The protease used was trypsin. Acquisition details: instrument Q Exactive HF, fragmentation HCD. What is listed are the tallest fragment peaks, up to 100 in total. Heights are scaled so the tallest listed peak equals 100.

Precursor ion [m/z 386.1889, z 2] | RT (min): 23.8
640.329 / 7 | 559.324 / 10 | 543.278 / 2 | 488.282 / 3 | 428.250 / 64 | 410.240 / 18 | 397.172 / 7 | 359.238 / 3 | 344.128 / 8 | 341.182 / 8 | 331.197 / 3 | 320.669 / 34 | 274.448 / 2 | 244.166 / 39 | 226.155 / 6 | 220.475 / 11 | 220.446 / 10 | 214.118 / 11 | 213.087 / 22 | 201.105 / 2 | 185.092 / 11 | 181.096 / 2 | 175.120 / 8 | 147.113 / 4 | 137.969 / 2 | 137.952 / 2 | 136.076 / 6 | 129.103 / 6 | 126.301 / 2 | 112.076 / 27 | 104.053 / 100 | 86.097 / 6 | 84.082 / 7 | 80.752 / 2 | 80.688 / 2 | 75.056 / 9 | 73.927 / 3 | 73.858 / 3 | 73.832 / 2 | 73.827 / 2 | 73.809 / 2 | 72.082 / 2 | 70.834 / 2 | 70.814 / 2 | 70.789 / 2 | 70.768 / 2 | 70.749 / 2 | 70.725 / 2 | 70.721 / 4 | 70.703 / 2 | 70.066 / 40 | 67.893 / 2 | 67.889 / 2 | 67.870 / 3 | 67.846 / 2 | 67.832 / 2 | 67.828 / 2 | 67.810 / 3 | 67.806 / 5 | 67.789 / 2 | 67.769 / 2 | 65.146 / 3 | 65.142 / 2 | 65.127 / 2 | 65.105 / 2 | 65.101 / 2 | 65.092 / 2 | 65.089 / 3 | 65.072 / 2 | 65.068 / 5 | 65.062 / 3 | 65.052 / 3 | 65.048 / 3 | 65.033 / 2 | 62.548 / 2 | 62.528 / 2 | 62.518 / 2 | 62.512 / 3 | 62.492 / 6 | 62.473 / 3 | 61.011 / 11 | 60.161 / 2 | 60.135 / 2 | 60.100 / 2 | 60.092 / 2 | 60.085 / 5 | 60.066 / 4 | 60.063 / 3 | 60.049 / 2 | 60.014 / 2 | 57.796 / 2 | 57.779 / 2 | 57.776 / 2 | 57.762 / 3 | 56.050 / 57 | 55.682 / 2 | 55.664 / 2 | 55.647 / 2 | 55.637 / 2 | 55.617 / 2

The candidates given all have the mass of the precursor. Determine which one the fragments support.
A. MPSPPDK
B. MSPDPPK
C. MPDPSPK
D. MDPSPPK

C. b and y ion matches: 4 for A, 4 for B, 8 for C and 6 for D.

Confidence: confident, 99%
Peak identities: 147.11 y1 | 244.17 y2 | 331.20 y3 | 428.25 y4 | 543.28 y5 | 640.33 y6 | 320.67 y6^2+ | 344.13 b3 | 129.10 y1-18 | 226.16 y2-18 | 410.24 y4-18 | 201.11 a2 | 185.09 PS internal | 213.09 PD internal | 397.17 PDPS internal | 70.07 immonium P | 84.08 immonium K-17 | 104.05 immonium M